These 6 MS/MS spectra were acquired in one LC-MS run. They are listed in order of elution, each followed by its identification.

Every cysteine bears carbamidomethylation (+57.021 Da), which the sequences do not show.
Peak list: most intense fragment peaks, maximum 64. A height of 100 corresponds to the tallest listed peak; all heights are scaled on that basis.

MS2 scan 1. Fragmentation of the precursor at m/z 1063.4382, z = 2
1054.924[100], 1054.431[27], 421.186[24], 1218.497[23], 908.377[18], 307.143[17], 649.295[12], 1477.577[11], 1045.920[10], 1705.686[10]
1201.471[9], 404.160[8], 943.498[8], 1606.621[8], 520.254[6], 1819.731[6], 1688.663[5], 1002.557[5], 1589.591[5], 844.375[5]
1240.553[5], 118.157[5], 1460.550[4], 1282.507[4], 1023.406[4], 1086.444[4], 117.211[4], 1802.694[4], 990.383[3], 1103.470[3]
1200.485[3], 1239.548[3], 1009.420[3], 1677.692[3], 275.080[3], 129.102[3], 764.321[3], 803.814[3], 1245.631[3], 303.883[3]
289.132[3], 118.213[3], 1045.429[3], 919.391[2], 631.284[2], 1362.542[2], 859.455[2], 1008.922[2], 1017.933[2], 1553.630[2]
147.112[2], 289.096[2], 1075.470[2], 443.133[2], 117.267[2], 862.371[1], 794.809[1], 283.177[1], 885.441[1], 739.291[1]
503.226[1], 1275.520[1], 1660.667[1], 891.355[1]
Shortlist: {"QCNGIRDCVDGSDEVNCK": 0.99}
Calculated monoisotopic mass: 2124.8623 Da
Share of listed intensity explained: 85%
Identified fragments: y1-H2O at 129.102, y1 at 147.112, internal CN at 275.080, b2 at 289.096, y2-H2O at 289.132, y2 at 307.143, y3-NH3 at 404.160, y3 at 421.186, b4-NH3 at 443.133, y4-NH3 at 503.226, y4 at 520.254, y5-H2O at 631.284, y5 at 649.295, b13^2+ at 739.291, y6 at 764.321, b14-H2O^2+ at 794.809, b14^2+ at 803.814, b7 at 844.375, y15^2+ at 862.371, y8-NH3 at 891.355, y8 at 908.377, y16^2+ at 919.391, b17^2+ at 990.383, y9 at 1023.406, parent-H2O^2+ at 1054.431, parent-NH3^2+ at 1054.924, a9 at 1075.470, b9-NH3 at 1086.444, b9 at 1103.470, b10-H2O at 1200.485, b10-NH3 at 1201.471, b10 at 1218.497, b11 at 1275.520, y11 at 1282.507, b12 at 1362.542, b13-NH3 at 1460.550, b13 at 1477.577, y13 at 1553.630, b14-NH3 at 1589.591, b14 at 1606.621, a15 at 1677.692, b15-NH3 at 1688.663, b15 at 1705.686, b16-NH3 at 1802.694, b16 at 1819.731

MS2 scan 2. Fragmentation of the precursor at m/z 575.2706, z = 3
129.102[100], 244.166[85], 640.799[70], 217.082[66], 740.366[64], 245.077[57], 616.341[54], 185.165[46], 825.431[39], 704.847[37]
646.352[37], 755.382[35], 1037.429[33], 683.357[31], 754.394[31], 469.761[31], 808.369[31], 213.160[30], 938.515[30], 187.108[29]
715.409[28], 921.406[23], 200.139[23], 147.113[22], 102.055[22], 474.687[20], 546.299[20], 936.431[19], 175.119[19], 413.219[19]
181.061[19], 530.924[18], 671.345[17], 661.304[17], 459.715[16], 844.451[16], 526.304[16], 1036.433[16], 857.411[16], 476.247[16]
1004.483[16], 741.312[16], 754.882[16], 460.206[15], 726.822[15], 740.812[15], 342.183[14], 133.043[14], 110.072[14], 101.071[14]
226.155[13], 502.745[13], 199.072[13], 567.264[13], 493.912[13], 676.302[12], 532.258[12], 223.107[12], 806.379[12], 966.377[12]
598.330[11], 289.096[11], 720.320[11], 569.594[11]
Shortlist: {"DEAKFECEVSREPK": 0.99}
Calculated monoisotopic mass: 1722.7883 Da
Share of listed intensity explained: 48%
Identified fragments: imm(E) at 102.055, y1-H2O at 129.102, imm(C(cam)) at 133.043, y1 at 147.113, y3^2+ at 187.108, a2 at 217.082, y2-H2O at 226.155, y2 at 244.166, b2 at 245.077, internal EAKF at 476.247, y12^3+ at 493.912, y8^2+ at 502.745, y9^2+ at 567.264, parent-NH3^3+ at 569.594, y5-H2O at 598.330, y5 at 616.341, y10^2+ at 640.799, b11^2+ at 676.302, y11^2+ at 704.847, y6 at 715.409, b6 at 720.320, y12^2+ at 740.366, y7 at 844.451, y8 at 1004.483

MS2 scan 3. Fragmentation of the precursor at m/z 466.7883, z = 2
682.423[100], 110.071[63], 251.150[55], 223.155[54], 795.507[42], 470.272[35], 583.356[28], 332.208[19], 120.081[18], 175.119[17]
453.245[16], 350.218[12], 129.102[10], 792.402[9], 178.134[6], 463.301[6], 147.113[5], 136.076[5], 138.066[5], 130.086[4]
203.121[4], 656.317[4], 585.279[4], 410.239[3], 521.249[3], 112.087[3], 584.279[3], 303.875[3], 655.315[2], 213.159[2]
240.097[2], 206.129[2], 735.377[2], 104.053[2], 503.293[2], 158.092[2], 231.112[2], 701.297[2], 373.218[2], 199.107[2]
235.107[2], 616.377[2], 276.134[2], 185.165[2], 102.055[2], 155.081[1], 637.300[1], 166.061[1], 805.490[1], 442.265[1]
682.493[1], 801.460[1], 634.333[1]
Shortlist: {"HLVLPPTR": 0.99}
Calculated monoisotopic mass: 931.5603 Da
Share of listed intensity explained: 79%
Identified fragments: imm(H) at 110.071, imm(R-NH3) at 112.087, y1-NH3 at 158.092, y1 at 175.119, internal LV-CO at 185.165, internal PT at 199.107, internal LV at 213.159, a2 at 223.155, b2 at 251.150, b3-H2O at 332.208, b3 at 350.218, y3 at 373.218, y4-NH3 at 453.245, b4 at 463.301, y4 at 470.272, y5 at 583.356, y6 at 682.423, y7 at 795.507

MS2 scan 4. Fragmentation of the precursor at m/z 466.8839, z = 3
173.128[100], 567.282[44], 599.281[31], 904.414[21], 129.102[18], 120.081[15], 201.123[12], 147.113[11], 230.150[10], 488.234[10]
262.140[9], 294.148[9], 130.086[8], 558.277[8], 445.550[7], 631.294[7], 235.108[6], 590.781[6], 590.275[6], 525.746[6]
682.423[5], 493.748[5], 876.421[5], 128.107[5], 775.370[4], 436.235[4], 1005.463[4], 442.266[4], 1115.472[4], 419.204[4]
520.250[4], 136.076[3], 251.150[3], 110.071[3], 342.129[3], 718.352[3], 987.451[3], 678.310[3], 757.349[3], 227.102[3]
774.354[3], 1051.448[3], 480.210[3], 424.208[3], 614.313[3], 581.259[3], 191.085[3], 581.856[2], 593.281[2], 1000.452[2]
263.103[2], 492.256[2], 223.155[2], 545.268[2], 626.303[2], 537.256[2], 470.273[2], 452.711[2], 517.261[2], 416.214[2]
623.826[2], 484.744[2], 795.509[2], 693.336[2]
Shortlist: {"M(+15.99)AFRYPEPEDK": 0.90}
Calculated monoisotopic mass: 1397.6286 Da
Share of listed intensity explained: 19%
Identified fragments: imm(F) at 120.081, y1-H2O at 129.102, y1-NH3 at 130.086, imm(Y) at 136.076, y1 at 147.113, a2 at 191.085, y2 at 262.140, parent-CH4SO^3+ at 445.550, y4 at 488.234, y9^2+ at 590.781, y10^2+ at 626.303

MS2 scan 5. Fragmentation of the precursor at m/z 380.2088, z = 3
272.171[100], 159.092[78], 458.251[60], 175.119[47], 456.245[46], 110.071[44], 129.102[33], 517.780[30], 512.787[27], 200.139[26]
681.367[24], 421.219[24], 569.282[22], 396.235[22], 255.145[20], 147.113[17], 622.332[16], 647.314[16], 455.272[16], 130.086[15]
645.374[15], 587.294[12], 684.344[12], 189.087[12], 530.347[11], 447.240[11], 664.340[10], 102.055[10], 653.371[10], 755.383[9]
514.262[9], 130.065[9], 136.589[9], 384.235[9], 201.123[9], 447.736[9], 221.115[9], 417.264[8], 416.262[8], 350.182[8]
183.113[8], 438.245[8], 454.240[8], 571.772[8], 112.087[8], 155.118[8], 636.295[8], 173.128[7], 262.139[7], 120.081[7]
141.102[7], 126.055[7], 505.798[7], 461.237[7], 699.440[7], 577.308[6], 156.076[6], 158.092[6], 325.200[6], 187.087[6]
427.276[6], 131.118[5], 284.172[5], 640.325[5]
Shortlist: {"NIRAPEWPR": 0.99}
Calculated monoisotopic mass: 1137.6043 Da
Share of listed intensity explained: 59%
Identified fragments: imm(E) at 102.055, imm(R-NH3) at 112.087, y2^2+ at 136.589, y1-NH3 at 158.092, imm(W) at 159.092, y1 at 175.119, a2 at 200.139, y3-NH3^2+ at 221.115, y2-NH3 at 255.145, y2 at 272.171, internal RAP at 325.200, b3 at 384.235, a4 at 427.276, b4-NH3 at 438.245, y7-H2O^2+ at 447.240, y7-NH3^2+ at 447.736, internal RAPE at 454.240, b4 at 455.272, y7^2+ at 456.245, y3 at 458.251, y8^2+ at 512.787, y4-H2O at 569.282, y4 at 587.294, a6 at 653.371, b6-NH3 at 664.340, b6 at 681.367, y5 at 684.344, y6 at 755.383

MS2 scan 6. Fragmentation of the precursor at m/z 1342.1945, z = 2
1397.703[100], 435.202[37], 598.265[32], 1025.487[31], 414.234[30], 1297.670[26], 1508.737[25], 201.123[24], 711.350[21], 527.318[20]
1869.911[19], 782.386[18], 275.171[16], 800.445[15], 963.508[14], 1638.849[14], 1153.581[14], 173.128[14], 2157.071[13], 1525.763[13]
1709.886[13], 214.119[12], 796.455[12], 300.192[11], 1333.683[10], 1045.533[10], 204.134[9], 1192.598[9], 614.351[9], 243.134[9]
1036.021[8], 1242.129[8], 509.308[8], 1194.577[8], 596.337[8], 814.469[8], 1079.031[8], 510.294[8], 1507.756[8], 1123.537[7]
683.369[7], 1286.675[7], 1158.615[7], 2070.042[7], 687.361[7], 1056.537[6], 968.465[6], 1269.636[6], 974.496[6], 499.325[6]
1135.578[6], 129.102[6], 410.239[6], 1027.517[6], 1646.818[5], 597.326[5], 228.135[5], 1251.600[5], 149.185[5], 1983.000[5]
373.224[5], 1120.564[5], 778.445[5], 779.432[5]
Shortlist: {"TVVNISSLCALQPFKGWALYCAGK": 0.99}
Calculated monoisotopic mass: 2682.3662 Da
Share of listed intensity explained: 83%
Identified fragments: y1-H2O at 129.102, a2 at 173.128, b2 at 201.123, y2 at 204.134, internal VN at 214.119, internal NI at 228.135, y3 at 275.171, b3 at 300.192, internal PFK at 373.224, internal ALQP at 410.239, b4 at 414.234, y4 at 435.202, a5 at 499.325, b5-H2O at 509.308, b5-NH3 at 510.294, b5 at 527.318, b6-H2O at 596.337, b6-NH3 at 597.326, y5 at 598.265, b6 at 614.351, b7-H2O at 683.369, internal PFKGWA at 687.361, y6 at 711.350, y7 at 782.386, b8-H2O at 796.455, b8 at 814.469, y8 at 968.465, b9 at 974.496, y9 at 1025.487, b10-H2O at 1027.517, b10 at 1045.533, y19^2+ at 1079.031, y20^2+ at 1135.578, y10 at 1153.581, b11 at 1158.615, y21^2+ at 1192.598, y22^2+ at 1242.129, b12 at 1286.675, parent-NH3^2+ at 1333.683, y12 at 1397.703, y13-NH3 at 1508.737, y13 at 1525.763, y14 at 1638.849, y15 at 1709.886, y16 at 1869.911, y17 at 1983.000, y18 at 2070.042, y19 at 2157.071

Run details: Sampled organism(s): Homo sapiens. Conditions of this sample: material: right atrium biopsy; clinical group: mitral valve regurgitation; fraction: 7. Proteins were subjected to digestion with trypsin. Fragment spectra were generated by HCD and measured on Q Exactive.